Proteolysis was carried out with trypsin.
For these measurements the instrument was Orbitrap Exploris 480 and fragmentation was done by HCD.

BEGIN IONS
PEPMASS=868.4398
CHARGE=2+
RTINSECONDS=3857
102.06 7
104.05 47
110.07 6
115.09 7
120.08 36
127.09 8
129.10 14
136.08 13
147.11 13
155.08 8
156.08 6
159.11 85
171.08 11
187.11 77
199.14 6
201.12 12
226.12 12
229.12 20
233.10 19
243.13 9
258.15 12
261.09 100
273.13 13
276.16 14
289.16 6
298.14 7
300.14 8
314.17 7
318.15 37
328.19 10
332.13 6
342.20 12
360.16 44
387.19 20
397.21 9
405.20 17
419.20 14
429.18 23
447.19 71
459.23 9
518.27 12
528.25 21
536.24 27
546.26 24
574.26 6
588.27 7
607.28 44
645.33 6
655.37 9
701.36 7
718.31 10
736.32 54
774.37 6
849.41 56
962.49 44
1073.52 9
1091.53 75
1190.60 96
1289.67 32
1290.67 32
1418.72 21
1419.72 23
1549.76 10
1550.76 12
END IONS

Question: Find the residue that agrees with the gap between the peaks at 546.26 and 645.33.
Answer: Gap of 99.07 observed, consistent with residue mass 99.07 for valine (V).

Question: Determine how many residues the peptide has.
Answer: It contains 15 residues.

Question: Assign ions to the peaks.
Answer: internal ME at 261.09 | y10 at 1190.60 | a2 at 159.11 | b2 at 187.11 | y9 at 1091.53 | b4 at 447.19 | y7 at 849.41 | y6 at 736.32 | imm(M) at 104.05 | y5 at 607.28 | internal VME at 360.16 | y8 at 962.49 | b3 at 318.15 | y11 isotope at 1290.67 | y11 at 1289.67 | y4 at 536.24 | b5 at 546.26 | y12 isotope at 1419.72 | b4-H2O at 429.18 | b5-H2O at 528.25 | y12 at 1418.72 | y3-H2O at 387.19 | internal EV at 229.12 | internal ME-CO at 233.10 | y3 at 405.20 | a4 at 419.20 | y2 at 276.16 | y1-H2O at 129.10 | y1 at 147.11 | internal EV-CO at 201.12 | internal VEL at 342.20 | y2-H2O at 258.15 | y13 isotope at 1550.76 | a5 at 518.27 | internal EVV at 328.19 | y13 at 1549.76 | y6-H2O at 718.31 | internal VMEV at 459.23 | internal EL at 243.13 | y9-H2O at 1073.52 | b3-H2O at 300.14 | imm(E) at 102.06 | internal IEA at 314.17 | b6 at 645.33 | internal VV at 199.14 | b7 at 774.37 | internal EAM at 332.13

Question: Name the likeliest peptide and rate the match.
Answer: {"SVMEVVELIEAMEEK": "90%"}